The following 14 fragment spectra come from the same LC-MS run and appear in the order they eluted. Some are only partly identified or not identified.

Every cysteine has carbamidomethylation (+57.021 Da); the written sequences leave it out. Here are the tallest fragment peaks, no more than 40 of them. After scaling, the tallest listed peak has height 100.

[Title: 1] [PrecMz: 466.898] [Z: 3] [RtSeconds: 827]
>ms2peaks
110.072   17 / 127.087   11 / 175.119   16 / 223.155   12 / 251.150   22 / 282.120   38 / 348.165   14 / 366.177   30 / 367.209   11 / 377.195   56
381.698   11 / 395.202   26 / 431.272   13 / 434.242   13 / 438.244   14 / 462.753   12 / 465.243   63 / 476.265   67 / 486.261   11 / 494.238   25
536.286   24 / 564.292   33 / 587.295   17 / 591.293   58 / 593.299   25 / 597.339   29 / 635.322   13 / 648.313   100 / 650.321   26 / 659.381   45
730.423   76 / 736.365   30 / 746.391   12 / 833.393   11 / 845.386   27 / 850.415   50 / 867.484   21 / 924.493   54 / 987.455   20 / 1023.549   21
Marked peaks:
m/z 175.119: y1 +R
m/z 377.195: y3 +AM
m/z 476.265: y4 +V
m/z 591.293: y5 +D
m/z 648.313: y6 +G
m/z 251.150: b2 +HL
m/z 366.177: b3 +D
m/z 465.243: b4 +V
m/z 536.286: b5 +A
m/z 593.299: b6 +G
m/z 650.321: b7 +G
m/z 845.386: y9-H2O
m/z 348.165: b3-H2O
m/z 223.155: a2
m/z 110.072: immonium H
Best hit: HLDVAGGTGDVAMR (high)
Matched intensity: 47%

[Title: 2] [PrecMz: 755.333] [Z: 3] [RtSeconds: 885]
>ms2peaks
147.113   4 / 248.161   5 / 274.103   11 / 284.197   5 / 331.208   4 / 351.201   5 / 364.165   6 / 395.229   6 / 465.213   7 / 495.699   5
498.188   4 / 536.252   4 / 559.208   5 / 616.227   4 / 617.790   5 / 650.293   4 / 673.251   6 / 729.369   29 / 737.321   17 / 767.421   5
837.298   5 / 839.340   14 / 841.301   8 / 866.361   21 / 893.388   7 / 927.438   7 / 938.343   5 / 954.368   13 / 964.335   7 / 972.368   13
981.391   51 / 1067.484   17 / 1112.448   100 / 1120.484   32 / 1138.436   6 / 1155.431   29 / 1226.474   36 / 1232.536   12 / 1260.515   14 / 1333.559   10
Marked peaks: none
Best hit: none found

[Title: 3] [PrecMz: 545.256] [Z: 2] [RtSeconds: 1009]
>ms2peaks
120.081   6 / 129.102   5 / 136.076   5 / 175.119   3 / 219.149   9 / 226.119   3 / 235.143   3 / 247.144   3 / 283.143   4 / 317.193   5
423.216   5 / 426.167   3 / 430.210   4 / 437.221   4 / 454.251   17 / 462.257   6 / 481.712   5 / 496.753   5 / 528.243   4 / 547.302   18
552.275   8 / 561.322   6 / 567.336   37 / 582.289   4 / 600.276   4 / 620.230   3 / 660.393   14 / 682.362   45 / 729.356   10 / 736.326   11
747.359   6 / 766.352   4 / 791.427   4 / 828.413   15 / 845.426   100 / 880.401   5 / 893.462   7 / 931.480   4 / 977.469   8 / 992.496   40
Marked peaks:
m/z 582.289: y5
m/z 729.356: y6 +F
m/z 828.413: y7 +V
m/z 129.102: y1-H2O
m/z 120.081: immonium F
m/z 136.076: immonium Y
Best hit: CTVFSNYAK (fairly high)
Matched intensity: 10%

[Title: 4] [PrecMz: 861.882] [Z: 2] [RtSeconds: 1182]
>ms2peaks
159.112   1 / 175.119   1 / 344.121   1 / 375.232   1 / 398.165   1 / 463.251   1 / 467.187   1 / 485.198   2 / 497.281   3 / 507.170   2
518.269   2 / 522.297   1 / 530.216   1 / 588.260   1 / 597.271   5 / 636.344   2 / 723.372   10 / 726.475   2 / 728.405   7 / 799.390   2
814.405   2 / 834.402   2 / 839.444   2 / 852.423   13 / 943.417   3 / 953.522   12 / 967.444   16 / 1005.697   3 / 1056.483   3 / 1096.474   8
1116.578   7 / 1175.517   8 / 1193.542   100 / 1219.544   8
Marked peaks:
m/z 175.119: y1 +R
m/z 375.232: y3 +SI
m/z 522.297: y4 +F
m/z 636.344: y5 +N
m/z 723.372: y6 +S
m/z 852.423: y7 +E
m/z 967.444: y8 +D
m/z 1096.474: y9 +E
m/z 1193.542: y10 +P
m/z 597.271: y10++
m/z 530.216: b6
m/z 834.402: y7-H2O
m/z 1175.517: y10-H2O
m/z 588.260: y10-H2O++
m/z 398.165: b5-H2O
m/z 159.112: a2
Best hit: SVDGGNPEDESNFSIR (high)
Matched intensity: 74%

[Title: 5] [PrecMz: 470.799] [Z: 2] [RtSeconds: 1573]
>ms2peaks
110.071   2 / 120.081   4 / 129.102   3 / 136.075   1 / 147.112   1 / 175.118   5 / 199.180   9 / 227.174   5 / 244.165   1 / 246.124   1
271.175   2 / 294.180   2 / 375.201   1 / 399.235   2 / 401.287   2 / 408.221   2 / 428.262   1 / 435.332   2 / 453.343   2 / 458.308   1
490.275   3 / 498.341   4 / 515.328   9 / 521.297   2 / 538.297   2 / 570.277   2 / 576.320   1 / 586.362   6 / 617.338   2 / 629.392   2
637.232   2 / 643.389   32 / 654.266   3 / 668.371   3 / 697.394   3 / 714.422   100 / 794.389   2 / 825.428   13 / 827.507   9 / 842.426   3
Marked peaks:
m/z 175.118: y1 +R
m/z 401.287: y3 +IL
m/z 458.308: y4 +G
m/z 515.328: y5 +G
m/z 586.362: y6 +A
m/z 643.389: y7 +G
m/z 714.422: y8 +A
m/z 827.507: y9 +L
m/z 227.174: b2 +LL
m/z 271.175: y2-NH3
m/z 697.394: y8-NH3
m/z 199.180: a2
Best hit: LLAGAGGILR (high)
Matched intensity: 72%

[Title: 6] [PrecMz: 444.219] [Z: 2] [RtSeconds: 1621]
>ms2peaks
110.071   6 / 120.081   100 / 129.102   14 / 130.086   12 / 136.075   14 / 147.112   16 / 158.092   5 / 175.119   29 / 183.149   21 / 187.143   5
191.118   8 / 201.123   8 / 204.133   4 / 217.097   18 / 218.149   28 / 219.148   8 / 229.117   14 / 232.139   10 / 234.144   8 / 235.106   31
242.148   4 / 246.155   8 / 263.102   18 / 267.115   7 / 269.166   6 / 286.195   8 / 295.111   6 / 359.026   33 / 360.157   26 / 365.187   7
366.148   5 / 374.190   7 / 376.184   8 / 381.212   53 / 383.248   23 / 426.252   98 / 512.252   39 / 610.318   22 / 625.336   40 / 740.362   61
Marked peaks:
m/z 147.112: y1 +K
m/z 234.144: y2 +S
m/z 625.336: y5 +FFP
m/z 740.362: y6 +D
m/z 263.102: b2 +FD
m/z 129.102: y1-H2O
m/z 130.086: y1-NH3
m/z 235.106: a2
m/z 120.081: immonium F
Best hit: FDFFPSK (low)

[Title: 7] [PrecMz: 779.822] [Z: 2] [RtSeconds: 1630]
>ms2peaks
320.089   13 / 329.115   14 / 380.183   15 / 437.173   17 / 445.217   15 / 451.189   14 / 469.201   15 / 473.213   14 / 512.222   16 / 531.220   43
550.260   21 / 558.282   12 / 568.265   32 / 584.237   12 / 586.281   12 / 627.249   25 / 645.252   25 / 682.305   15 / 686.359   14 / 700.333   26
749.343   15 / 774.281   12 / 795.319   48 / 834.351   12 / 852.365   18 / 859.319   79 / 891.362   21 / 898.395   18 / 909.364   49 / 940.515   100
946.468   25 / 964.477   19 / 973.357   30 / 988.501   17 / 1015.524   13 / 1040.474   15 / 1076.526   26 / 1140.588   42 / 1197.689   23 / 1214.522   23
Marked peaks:
m/z 329.115: y2 +M[Oxidation]Y
m/z 859.319: y8
m/z 973.357: y10 +GG
m/z 586.281: b7
m/z 700.333: b9 +GG
m/z 909.364: y10-CH4SO
m/z 469.201: b6-H2O
m/z 568.265: b7-H2O
m/z 682.305: b9-H2O
m/z 1040.474: b13-H2O
m/z 558.282: a7
m/z 320.089: internal GDM[Oxidation]
m/z 531.220: internal PGGFGD
Best hit: STSGPGVGGPGGFGDM[Oxidation]Y (low)

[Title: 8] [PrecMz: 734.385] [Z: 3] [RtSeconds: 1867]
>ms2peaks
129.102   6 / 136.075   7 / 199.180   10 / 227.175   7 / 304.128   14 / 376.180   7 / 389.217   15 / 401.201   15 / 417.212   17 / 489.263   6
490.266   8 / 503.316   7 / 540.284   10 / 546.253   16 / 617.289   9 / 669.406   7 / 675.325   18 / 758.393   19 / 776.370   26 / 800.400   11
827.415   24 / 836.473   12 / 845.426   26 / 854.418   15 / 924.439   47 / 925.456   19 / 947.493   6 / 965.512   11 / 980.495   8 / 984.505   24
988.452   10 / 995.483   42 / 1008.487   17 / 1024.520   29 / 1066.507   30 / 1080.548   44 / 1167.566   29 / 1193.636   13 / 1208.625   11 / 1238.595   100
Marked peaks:
m/z 503.316: y4
m/z 836.473: y7 +GYI
m/z 965.512: y8 +E
m/z 1080.548: y9 +D
m/z 1193.636: y10 +L
m/z 758.393: b8
m/z 845.426: b9 +S
m/z 1008.487: b10 +Y
m/z 129.102: y1-H2O
m/z 947.493: y8-H2O
m/z 827.415: b9-H2O
m/z 980.495: a10
m/z 401.201: internal LAES
m/z 136.075: immonium Y
Best hit: KTGGTLAESYLDEGYILDKK (fairly high)
Matched intensity: 29%

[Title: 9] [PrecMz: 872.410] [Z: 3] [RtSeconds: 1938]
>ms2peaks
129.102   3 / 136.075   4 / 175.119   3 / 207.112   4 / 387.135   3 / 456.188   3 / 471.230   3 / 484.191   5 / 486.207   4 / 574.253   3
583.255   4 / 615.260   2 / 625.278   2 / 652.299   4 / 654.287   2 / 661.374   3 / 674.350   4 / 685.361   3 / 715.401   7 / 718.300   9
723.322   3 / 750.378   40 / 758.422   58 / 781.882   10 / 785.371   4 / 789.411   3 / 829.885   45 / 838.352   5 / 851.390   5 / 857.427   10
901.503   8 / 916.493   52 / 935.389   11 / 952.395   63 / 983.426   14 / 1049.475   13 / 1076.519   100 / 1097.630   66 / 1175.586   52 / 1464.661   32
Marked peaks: none
Best hit: no confident match

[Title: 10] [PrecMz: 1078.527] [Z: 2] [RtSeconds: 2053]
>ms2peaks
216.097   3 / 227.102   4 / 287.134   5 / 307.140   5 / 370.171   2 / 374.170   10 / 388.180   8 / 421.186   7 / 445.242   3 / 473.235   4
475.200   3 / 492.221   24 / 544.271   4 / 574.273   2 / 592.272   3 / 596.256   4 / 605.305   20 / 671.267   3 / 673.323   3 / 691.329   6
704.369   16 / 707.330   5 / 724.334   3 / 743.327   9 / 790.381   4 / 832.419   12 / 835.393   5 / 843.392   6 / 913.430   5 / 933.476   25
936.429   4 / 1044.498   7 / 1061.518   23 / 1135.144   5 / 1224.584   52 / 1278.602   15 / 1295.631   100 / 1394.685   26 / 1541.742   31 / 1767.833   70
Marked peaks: none
Best hit: none found

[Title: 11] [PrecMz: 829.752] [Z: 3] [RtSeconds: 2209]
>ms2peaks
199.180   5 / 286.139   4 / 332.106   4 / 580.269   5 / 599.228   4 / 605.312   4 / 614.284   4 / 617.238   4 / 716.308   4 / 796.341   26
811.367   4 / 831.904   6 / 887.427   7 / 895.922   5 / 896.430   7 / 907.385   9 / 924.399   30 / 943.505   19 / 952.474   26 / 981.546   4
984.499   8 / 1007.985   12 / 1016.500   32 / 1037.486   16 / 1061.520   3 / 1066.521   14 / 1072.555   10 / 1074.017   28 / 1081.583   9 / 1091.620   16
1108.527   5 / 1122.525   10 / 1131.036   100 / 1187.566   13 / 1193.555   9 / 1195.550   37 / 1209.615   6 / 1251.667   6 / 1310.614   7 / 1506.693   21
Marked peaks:
m/z 580.269: y4
m/z 796.341: y6 +SE
m/z 924.399: y7 +Q
m/z 1037.486: y8 +L
m/z 1108.527: y9 +A
m/z 1195.550: y10 +S
m/z 1506.693: y13 +PVD
m/z 831.904: y14++ +R
m/z 895.922: y15++ +Q
m/z 952.474: y16++ +L
m/z 1016.500: y17++ +Q
m/z 1074.017: y18++ +D
m/z 1131.036: y19++ +N
m/z 1187.566: y20++ +L
m/z 981.546: b8
m/z 887.427: y15-NH3++
m/z 1007.985: y17-NH3++
m/z 1122.525: y19-NH3++
m/z 199.180: a2
m/z 896.430: y15++ iso1
Best hit: LLNDQLQRPVDSALQSEFEER (high)
Matched intensity: 73%

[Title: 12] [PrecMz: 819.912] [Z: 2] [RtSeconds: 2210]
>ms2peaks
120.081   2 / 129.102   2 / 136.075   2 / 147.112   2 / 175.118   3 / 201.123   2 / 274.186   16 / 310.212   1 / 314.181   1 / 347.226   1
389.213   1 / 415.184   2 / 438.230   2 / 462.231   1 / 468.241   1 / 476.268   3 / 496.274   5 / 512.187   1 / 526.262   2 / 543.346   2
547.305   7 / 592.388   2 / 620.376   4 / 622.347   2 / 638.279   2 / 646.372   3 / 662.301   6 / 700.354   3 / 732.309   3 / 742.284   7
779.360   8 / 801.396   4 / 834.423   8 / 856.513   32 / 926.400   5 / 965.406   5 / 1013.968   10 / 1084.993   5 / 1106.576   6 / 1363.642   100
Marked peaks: none
Best hit: no reliable match

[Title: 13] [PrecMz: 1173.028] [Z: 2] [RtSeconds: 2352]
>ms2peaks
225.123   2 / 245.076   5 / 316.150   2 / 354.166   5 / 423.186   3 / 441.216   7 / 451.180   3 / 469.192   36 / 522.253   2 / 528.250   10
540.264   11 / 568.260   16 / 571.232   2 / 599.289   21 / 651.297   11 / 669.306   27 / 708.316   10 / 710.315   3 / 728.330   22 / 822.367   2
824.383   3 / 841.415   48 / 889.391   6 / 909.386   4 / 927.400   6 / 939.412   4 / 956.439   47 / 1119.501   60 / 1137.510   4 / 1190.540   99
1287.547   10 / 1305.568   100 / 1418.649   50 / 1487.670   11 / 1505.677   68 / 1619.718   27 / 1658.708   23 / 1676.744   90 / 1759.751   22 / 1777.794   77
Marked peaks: none
Best hit: no confident match

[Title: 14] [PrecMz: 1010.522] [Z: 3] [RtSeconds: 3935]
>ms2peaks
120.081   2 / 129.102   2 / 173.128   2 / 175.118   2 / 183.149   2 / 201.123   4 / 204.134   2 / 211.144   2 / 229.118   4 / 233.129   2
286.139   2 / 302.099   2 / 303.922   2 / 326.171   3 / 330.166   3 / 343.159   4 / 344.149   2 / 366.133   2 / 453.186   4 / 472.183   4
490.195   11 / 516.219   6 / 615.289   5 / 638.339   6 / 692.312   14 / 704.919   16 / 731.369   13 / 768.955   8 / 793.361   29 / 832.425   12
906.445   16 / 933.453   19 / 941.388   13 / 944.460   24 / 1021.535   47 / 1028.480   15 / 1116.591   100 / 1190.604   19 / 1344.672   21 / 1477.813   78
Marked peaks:
m/z 204.134: y2 +GK
m/z 692.312: y7
m/z 793.361: y8 +T
m/z 906.445: y9 +L
m/z 1116.591: y11 +PL
m/z 201.123: b2 +TV
m/z 944.460: b9
m/z 129.102: y1-H2O
m/z 173.128: a2
m/z 286.139: internal GDL
m/z 302.099: internal EGD
m/z 326.171: internal LDP
m/z 330.166: internal SLE
Best hit: TVSLEGDLETLDLDLALDPLLTGSNETGK (fairly high)
Matched intensity: 38%

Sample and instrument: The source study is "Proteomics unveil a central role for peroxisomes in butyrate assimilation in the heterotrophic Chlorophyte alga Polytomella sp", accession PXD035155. Taxonomy: Polytomella sp. SAG 198.80. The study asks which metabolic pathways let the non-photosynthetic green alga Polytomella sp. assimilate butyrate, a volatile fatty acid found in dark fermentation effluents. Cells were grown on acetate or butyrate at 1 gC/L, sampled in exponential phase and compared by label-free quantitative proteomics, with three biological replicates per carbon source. Total cell proteins stacked in 12% SDS-PAGE, in-gel trypsin digestion; nanoLC-MS/MS on Ultimate 3000 RSLCnano with C18 column (80 min gradient) and Q Exactive HF; label-free MS1 quantification. Sample conditions: strain: SAG 198.80; material: cells; medium: HBP medium with butyrate (1 gC/L); time: exponential growth phase. Digested with trypsin. Recorded on Q Exactive HF.